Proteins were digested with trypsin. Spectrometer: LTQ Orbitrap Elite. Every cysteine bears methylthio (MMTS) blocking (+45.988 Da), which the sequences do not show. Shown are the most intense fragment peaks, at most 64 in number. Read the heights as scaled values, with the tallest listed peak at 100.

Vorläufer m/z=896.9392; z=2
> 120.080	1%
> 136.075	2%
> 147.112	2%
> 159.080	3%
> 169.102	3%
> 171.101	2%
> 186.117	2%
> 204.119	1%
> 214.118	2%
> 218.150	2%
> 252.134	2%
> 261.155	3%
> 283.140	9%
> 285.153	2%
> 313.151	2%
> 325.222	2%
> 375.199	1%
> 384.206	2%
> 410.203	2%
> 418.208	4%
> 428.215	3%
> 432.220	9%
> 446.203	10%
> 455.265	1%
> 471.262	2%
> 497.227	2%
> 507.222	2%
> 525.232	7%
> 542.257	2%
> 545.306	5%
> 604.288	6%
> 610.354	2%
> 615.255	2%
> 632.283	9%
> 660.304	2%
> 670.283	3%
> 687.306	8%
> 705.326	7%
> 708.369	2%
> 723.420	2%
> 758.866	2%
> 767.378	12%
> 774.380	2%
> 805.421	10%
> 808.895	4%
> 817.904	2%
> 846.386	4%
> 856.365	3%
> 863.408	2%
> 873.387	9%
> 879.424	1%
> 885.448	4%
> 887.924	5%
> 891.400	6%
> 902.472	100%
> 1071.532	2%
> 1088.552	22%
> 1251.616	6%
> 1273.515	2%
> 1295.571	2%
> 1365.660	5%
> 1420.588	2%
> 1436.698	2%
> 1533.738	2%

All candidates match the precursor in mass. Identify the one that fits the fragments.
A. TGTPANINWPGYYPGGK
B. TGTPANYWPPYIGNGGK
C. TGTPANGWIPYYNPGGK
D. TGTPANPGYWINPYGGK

It's B: TGTPANYWPPYIGNGGK. How many b and y ions match? 10 for A, 19 for B, 10 for C and 10 for D.

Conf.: 99%
Fragment matches:
m/z 136.08: Imm-Y
m/z 147.11: y1
m/z 261.16: y3
m/z 283.14: internal PAN
m/z 285.15: internal IGN
m/z 375.20: y4
m/z 410.20: b5-18
m/z 428.22: b5
m/z 432.22: y5
m/z 446.20: internal PANY
m/z 471.26: internal PPYI
m/z 525.23: b6-17
m/z 542.26: b6
m/z 545.31: y6
m/z 632.28: internal PANYW
m/z 687.31: b7-18
m/z 705.33: b7
m/z 708.37: y7
m/z 758.87: y14-17^2
m/z 767.38: y14^2
m/z 805.42: y8
m/z 808.90: y15-18^2
m/z 817.90: y15^2
m/z 863.41: a8
m/z 873.39: b8-18
m/z 885.45: y9-17
m/z 887.92: p-18^2
m/z 891.40: b8
m/z 902.47: y9
m/z 1071.53: y10-17
m/z 1088.55: y10
m/z 1251.62: y11
m/z 1365.66: y12
m/z 1436.70: y13
m/z 1533.74: y14